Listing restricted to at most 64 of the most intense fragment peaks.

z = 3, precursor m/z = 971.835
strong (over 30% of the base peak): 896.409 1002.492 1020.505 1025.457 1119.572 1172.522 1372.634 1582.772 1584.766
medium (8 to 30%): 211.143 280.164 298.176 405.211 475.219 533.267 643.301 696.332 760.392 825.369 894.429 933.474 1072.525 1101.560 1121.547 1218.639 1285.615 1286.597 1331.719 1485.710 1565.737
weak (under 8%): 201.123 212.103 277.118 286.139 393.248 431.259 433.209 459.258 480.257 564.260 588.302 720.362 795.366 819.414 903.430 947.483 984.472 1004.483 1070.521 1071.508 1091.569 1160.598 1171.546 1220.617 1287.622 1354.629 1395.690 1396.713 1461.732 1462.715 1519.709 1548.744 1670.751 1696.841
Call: VGSSKPTFESVVLPISLFEAEYQTER
Estimated confidence: 0.99
Modifications: none | Elemental formula: C132H205N31O43 | Calculated mass: 2912.4808 Da | Backbone bonds with an ion: 16 of 25 | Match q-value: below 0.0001 | Species: Schistosoma mansoni | Measured neutral mass: 2912.483 Da
Assignments:
| m/z | ion |
|---|---|
| 1582.772 | y(13) |
| 1172.522 | y(9) |
| 1372.634 | y(11) |
| 1002.492 | b(10)-H2O |
| 1025.457 | y(8) |
| 896.409 | y(7) |
| 1020.505 | b(10) |
| 1119.572 | b(11) |
| 696.332 | y(5) |
| 825.369 | y(6) |
| 1101.560 | b(11)-H2O |
| 280.164 | internal-PIS-H2O |
| 211.143 | internal-LP |
| 1331.719 | b(13) |
| 298.176 | internal-PIS |
| 1285.615 | y(10) |
| 933.474 | b(9) |
| 1218.639 | b(12) |
| 533.267 | y(4) |
| 1565.737 | y(13)-NH3 |
| 475.219 | internal-PTFE |
| 1485.710 | y(12) |
| 405.211 | y(3) |
| 643.301 | y(10)++ |
| 1091.569 | a(11) |
| 459.258 | b(5) |
| 201.123 | internal-IS |
| 431.259 | a(5) |
| 277.118 | internal-FE |
| 1354.629 | y(11)-H2O |

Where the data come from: Taxon: Schistosoma mansoni. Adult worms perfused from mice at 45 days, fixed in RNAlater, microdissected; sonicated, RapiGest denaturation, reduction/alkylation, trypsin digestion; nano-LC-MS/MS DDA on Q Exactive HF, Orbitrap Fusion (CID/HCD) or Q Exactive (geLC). Sample conditions: material: male head; time: adult, 45 days after mouse infection; sex: male. Protease: trypsin.